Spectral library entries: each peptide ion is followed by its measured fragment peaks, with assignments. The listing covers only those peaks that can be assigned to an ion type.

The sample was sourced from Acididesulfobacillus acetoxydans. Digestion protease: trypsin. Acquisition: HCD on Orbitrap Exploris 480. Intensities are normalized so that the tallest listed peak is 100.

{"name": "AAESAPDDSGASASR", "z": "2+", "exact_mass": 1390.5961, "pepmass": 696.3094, "peaks": {"102.055": [3, "imm(E)"],"115.087": [5, "a2"],"143.082": [13, "b2"],"169.098": [2, "int(AP)"],"175.121": [1, "y1"],"199.073": [2, "int(ES-H2O)"],"201.088": [4, "int(AE)"],"212.104": [3, "int(ASA-H2O)"],"217.082": [2, "int(ES)"],"230.114": [1, "int(ASA)"],"270.110": [5, "int(AES-H2O)"],"272.125": [5, "b3"],"288.121": [3, "int(AES)"],"328.116": [1, "int(PDD)"],"341.148": [9, "b4-H2O"],"359.157": [5, "b4"],"367.166": [2, "y8-NH3++"],"385.174": [2, "int(ESAP)"],"402.201": [3, "a5"],"412.184": [6, "b5-H2O"],"420.221": [2, "y4"],"430.196": [4, "b5"],"472.710": [2, "y10-H2O++"],"481.715": [23, "y10++"],"491.257": [1, "y5"],"517.232": [4, "y11++"],"548.283": [3, "y6"],"635.315": [11, "y7"],"750.344": [9, "y8"],"865.370": [5, "y9"],"944.417": [2, "y10-H2O"],"962.422": [100, "y10"],"1033.461": [10, "y11"],"1102.471": [1, "y12-H2O"],"1120.493": [13, "y12"],"1249.542": [2, "y13"]}}
Probability: 99%

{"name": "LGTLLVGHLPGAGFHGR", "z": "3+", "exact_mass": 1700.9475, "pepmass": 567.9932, "peaks": {"110.072": [10, "imm(H)"],"120.082": [6, "imm(F)"],"143.119": [3, "a2"],"159.077": [3, "int(GT)"],"167.095": [2, "int(GH-CO)"],"171.113": [9, "b2"],"175.121": [5, "y1"],"187.146": [6, "int(TL-CO)"],"195.089": [8, "int(GH)"],"197.130": [2, "int(TL-H2O)"],"199.182": [9, "int(LL-CO)"],"215.140": [4, "int(TL)"],"223.158": [2, "int(HL-CO)"],"227.178": [4, "int(LL)"],"232.142": [2, "y2"],"244.167": [2, "a3"],"251.152": [5, "int(HL)"],"254.152": [11, "b3-H2O"],"272.162": [13, "b3"],"294.155": [9, "int(VGH)"],"308.175": [8, "int(GHL)"],"328.226": [2, "int(TLL)"],"351.181": [2, "y7++"],"357.254": [4, "a4"],"367.238": [4, "b4-H2O"],"369.202": [4, "y3"],"385.248": [5, "b4"],"387.241": [3, "b8-H2O++"],"399.707": [21, "y8++"],"407.243": [11, "int(LVGH)"],"456.250": [2, "y9++"],"524.777": [3, "y10++"],"553.287": [10, "y11++"],"562.321": [2, "p-NH3+++"],"573.294": [6, "y5"],"594.319": [2, "y12-NH3++"],"602.822": [9, "y12++"],"636.408": [2, "b7-H2O"],"644.333": [3, "y6"],"659.365": [18, "y13++"],"701.353": [11, "y7"],"715.906": [8, "y14++"],"766.432": [5, "y15++"],"773.466": [6, "b8-H2O"],"781.383": [3, "y8-NH3"],"785.933": [3, "y16-H2O++"],"791.486": [6, "b8"],"794.947": [10, "y16++"],"795.450": [17, "y16++ M+1"],"798.405": [100, "y8"],"886.553": [2, "b9-H2O"],"904.565": [2, "b9"],"911.492": [13, "y9"],"1048.551": [3, "y10"],"1105.574": [8, "y11"],"1204.639": [3, "y12"]}}
Probability: 99%